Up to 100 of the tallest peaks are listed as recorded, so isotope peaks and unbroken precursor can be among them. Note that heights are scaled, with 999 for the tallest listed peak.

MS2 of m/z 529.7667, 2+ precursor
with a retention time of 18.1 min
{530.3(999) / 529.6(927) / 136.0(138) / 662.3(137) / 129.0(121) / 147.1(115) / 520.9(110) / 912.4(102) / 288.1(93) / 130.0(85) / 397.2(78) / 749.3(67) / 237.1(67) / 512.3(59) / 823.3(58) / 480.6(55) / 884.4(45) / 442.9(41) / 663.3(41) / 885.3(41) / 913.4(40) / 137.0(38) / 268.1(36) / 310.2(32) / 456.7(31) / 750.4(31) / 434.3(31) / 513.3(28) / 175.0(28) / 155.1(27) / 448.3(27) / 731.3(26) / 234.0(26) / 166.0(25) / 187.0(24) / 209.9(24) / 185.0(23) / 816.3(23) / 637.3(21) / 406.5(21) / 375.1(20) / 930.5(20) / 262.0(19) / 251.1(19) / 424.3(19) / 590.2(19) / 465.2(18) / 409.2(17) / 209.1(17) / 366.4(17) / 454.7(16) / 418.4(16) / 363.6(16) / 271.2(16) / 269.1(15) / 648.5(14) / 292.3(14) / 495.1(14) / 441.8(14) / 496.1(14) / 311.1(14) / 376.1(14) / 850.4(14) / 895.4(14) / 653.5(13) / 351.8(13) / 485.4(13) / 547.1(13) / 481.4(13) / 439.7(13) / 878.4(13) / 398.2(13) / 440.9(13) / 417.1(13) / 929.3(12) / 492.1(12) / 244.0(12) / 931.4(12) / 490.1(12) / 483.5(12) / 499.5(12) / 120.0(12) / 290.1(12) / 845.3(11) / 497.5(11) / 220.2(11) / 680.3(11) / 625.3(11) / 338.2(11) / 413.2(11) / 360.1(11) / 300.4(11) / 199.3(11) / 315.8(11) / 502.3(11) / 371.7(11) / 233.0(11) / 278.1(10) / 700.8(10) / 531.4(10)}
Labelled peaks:
147.1  y1 +K
310.2  y2 +Y
397.2  y3 +S
512.3  y4 +D
625.3  y5 +L
895.4  y7 +NR
278.1  b2 +YN
434.3  b3 +R
662.3  b5 +LD
749.3  b6 +S
912.4  b7 +Y
129.0  y1-H2O
495.1  y4-NH3
878.4  y7-NH3
417.1  b3-NH3
731.3  b6-H2O
520.9  precursor-H2O++
398.2  y3 isotope
663.3  b5 isotope
750.4  b6 isotope
913.4  b7 isotope
Ranked matches:
- YNRLDSYK - 0.99
Mods: none; Mass error: -0.4 ppm; Bonds covered: 7 of 7; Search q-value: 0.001; From protein: Large ribosomal subunit protein uL23 (RPL25, P04456); Measured neutral mass: 1057.519 Da; Termini: one end was not made by the enzyme; Order not fixed by the main ion series: none

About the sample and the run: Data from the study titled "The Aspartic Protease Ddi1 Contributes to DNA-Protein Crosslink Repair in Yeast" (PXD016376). Species: Saccharomyces cerevisiae. Experimental condition: material: chromatin fraction. The enzyme used for digestion was trypsin. Tandem mass spectra were obtained on Orbitrap Fusion by means of HCD fragmentation. Fragment masses are of low resolution, good to about 0.5 m/z.